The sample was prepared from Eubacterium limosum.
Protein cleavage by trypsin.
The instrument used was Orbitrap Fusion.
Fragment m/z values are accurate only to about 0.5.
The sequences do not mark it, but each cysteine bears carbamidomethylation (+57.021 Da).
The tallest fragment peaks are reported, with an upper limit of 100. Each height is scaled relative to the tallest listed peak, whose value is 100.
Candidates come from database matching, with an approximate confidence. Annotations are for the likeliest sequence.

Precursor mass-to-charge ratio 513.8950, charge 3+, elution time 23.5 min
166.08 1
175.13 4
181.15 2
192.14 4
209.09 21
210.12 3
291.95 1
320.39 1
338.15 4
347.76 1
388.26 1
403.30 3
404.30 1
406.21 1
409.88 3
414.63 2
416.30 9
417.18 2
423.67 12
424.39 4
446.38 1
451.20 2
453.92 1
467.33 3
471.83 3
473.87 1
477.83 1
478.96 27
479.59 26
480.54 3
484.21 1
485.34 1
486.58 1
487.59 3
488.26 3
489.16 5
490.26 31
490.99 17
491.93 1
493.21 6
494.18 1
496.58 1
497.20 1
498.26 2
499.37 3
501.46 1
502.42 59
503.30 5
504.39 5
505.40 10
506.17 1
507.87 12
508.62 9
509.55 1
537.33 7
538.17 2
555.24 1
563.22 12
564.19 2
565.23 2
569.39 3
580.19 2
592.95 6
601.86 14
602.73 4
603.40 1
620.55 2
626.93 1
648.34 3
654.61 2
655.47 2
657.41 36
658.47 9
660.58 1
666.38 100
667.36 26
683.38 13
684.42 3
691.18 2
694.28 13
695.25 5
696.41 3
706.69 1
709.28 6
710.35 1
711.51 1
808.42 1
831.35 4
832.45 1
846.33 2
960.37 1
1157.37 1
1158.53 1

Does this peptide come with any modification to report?
No modifications to list.

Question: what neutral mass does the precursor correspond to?
Result 1538.663 Da; calc: (m/z − 1.00728) × 3.

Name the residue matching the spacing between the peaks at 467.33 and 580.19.
Delta = 112.86; match: leucine or isoleucine (L/I) (residue mass 113.08).

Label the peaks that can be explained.
666.38 [y10(2+)] | 657.41 [y10-H2O(2+)] | 490.26 [y11(3+)] | 209.09 [b2] | 601.86 [y9(2+)] | 694.28 [y5] | 683.38 [b11(2+)] | 507.87 [p-H2O(3+)] | 563.22 [y4] | 423.67 [b7(2+)] | 416.30 [y6(2+)] | 537.33 [y8(2+)] | 709.28 [b6] | 489.16 [b8(2+)] | 695.25 [y5 iso1] | 338.15 [b3] | 831.35 [y6] | 175.13 [y1] | 569.39 [b9(2+)] | 467.33 [b4] | 403.30 [y3] | 564.19 [y4 iso1] | 691.18 [b6-H2O] | 580.19 [b5] | 181.15 [a2] | 832.45 [y6 iso1] | 710.35 [b6 iso1]

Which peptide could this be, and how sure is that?
AHEELEHMCLDR, 0.99

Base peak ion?
m/z 666.38 = y10(2+); the last 10 residues (EELEHMCLDR), charge 2+.